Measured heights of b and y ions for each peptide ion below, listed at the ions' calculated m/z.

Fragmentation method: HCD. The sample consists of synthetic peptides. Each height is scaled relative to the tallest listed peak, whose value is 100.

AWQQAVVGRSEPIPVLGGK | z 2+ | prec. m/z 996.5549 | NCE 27
261.156 (3) "y3"
374.240 (4) "y4"
570.361 (10) "y6"
585.278 (2) "b5"
684.346 (1) "b6"
780.498 (2) "y8"
867.997 (2) "y17(2+)"
996.537 (100) "b9"
1209.695 (3) "y12"
1212.612 (3) "b11"
1308.763 (2) "y13"
1407.832 (1) "y14"
1422.749 (9) "b13"
1618.870 (2) "b15"
1731.954 (1) "b16"

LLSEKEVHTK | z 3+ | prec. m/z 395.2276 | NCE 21
227.175 (10) "b2"
242.648 (2) "y4(2+)"
248.160 (3) "y2"
371.216 (3) "y6(2+)"
385.219 (2) "y3"
435.738 (2) "y7(2+)"
479.254 (100) "y8(2+)"
484.288 (1) "y4"
535.796 (43) "y9(2+)"
613.330 (2) "y5"
741.425 (2) "y6"

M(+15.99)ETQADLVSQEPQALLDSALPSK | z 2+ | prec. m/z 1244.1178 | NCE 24
147.113 (3) "y1"
234.145 (2) "y2"
277.085 (7) "b2"
331.198 (100) "y3"
378.133 (6) "b3"
444.282 (17) "y4"
506.192 (9) "b4"
515.319 (5) "y5"
577.229 (15) "b5"
602.351 (13) "y6"
692.256 (18) "b6"
717.378 (14) "y7"
805.340 (25) "b7"
830.462 (15) "y8"
904.408 (55) "b8"
943.546 (9) "y9"
991.440 (10) "b9"
1014.583 (6) "y10"
1055.555 (2) "y20(2+)"
1106.079 (4) "y21(2+)"
1119.499 (10) "b10"
1142.642 (2) "y11"
1239.694 (75) "y12"
1248.541 (33) "b11"
1368.737 (29) "y13"
1473.653 (2) "b13"
1496.796 (10) "y14"
1544.690 (3) "b14"
1583.828 (70) "y15"
1657.774 (3) "b15"
1682.896 (18) "y16"
1770.858 (2) "b16"
1795.980 (4) "y17"
1885.885 (2) "b17"
1911.007 (7) "y18"
1982.044 (4) "y19"

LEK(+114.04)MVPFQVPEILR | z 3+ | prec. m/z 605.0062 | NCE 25
175.119 (1) "y1"
243.134 (3) "b2"
288.203 (1) "y2"
314.195 (33) "y5(2+)"
363.729 (5) "y6(2+)"
401.287 (3) "y3"
406.720 (5) "b6(2+)"
480.255 (3) "b7(2+)"
485.272 (2) "b3"
544.284 (16) "b8(2+)"
549.819 (9) "y9(2+)"
593.818 (4) "b9(2+)"
599.353 (3) "y10(2+)"
616.312 (3) "b4"
627.382 (100) "y5"
715.381 (28) "b5"
726.451 (21) "y6"
785.942 (3) "y12(2+)"
854.509 (8) "y7"
959.502 (9) "b7"
1001.578 (3) "y8"
1087.560 (15) "b8"
1186.629 (10) "b9"

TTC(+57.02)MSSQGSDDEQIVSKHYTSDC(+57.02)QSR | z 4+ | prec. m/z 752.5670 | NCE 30
203.103 (48) "b2"
363.133 (21) "b3"
494.174 (7) "b4"
550.240 (10) "y4"
577.238 (21) "y9(2+)"
651.630 (7) "y16(3+)"
684.802 (28) "y11(2+)"
734.336 (72) "y12(2+)"
737.991 (24) "y19(3+)"
752.656 (100) "b20(3+)"
780.677 (10) "y20(3+)"
790.878 (34) "y13(2+)"
809.687 (31) "y21(3+)"
838.698 (72) "y22(3+)"
853.347 (38) "y7"
854.907 (24) "y14(2+)"
882.378 (34) "y23(3+)"
919.429 (17) "y15(2+)"
935.722 (38) "y24(3+)"
976.942 (7) "y16(2+)"
1016.410 (24) "y8"
1034.455 (28) "y17(2+)"
1077.957 (24) "b19(2+)"
1106.482 (79) "y19(2+)"
1153.469 (10) "y9"
1214.027 (10) "y21(2+)"
1257.543 (24) "y22(2+)"